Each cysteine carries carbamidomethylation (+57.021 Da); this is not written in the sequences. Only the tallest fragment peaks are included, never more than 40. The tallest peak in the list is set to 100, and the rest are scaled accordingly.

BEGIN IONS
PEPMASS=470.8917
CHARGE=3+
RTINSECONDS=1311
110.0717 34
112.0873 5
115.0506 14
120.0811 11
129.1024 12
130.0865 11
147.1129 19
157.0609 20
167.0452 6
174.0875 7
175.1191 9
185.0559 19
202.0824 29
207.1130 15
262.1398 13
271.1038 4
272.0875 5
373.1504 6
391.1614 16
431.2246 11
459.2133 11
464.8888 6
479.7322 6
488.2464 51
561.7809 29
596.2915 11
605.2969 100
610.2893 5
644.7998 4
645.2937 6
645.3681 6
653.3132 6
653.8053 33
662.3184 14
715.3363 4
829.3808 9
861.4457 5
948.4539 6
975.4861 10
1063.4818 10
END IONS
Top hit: SNSFNTDRNIDK [very strong]
PTMs: none | Calculated mass: 1409.6535 Da | Mass error: -0.2 ppm | Bonds covered: 8 of 11 | Source protein: Protein TASOR (TASOR, Q9UK61) | Location: 342-353 | Protein's organism: Homo sapiens | Observed mass: 1409.653 Da | Residues the ladder does not order: T6-D7, R8-I10
Peak identities:
112.09: imm. R-NH3
120.08: imm. F
129.10: y1-H2O
130.09: y1-NH3
147.11: y1
174.09: a2
185.06: b2-NH3
202.08: b2
262.14: y2
271.10: b3-H2O
272.09: b3-NH3
431.22: y7++
464.89: prec-H2O+++
479.73: y8-NH3++
488.25: y8++
561.78: y9++
596.29: y10-H2O++
605.30: y10++
645.37: y5
653.31: y11-H2O++
653.81: y11-NH3++
662.32: y11++
861.45: y7
975.49: y8

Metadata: Species sampled: Homo sapiens. Conditions of this sample: strain: U2OS; material: cells; method: Q Exactive HF; fraction: F1. Protein digestion was performed with trypsin. The method of fragmentation was HCD.